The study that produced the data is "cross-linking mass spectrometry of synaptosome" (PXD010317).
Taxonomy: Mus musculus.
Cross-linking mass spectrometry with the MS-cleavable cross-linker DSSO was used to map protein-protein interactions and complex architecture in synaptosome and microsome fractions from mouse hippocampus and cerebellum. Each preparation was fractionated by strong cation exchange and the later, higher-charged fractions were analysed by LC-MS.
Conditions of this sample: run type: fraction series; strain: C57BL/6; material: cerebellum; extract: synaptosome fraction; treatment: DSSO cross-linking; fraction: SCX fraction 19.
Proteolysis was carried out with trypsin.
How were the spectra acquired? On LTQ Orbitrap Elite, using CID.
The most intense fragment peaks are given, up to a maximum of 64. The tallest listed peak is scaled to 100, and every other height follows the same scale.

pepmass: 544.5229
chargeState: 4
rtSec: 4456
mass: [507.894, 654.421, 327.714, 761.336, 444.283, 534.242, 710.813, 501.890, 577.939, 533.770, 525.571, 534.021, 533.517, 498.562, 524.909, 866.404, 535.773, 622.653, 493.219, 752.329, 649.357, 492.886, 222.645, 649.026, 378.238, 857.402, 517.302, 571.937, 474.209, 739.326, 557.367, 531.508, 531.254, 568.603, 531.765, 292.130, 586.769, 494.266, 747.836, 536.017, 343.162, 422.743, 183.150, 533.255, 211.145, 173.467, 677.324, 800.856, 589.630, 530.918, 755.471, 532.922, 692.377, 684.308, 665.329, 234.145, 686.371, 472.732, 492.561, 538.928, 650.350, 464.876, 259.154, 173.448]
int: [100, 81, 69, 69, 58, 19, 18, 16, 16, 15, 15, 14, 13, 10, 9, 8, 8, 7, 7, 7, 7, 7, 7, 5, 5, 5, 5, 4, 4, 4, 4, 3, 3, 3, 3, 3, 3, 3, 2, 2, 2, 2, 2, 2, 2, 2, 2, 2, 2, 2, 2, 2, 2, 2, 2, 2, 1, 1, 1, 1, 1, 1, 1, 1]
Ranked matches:
1. YQVNNKHDEEYTPLPLSK | fairly confident
PTMs: none | Formula: C97H147N25O32 | Theoretical neutral mass: 2174.0644 Da | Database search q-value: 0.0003 | Protein match: Phospholipase A and acyltransferase 3 (Plaat3, Q8R3U1) | Location: 74-91 | Observed mass: 2174.062 Da
Fragment assignments: 183.150 internal PL-CO; 211.145 internal PL; 222.645 y4^2; 234.145 y2; 292.130 b2; 327.714 y6^2; 378.238 y7^2; 444.283 y4; 474.209 b11^3; 507.894 b12^3; 557.367 y5; 577.939 b14^3; 654.421 y6; 710.813 b11^2; 752.329 b12-H2O^2; 755.471 y7; 761.336 b12^2; 800.856 b13-H2O^2; 857.402 b14-H2O^2; 866.404 b14^2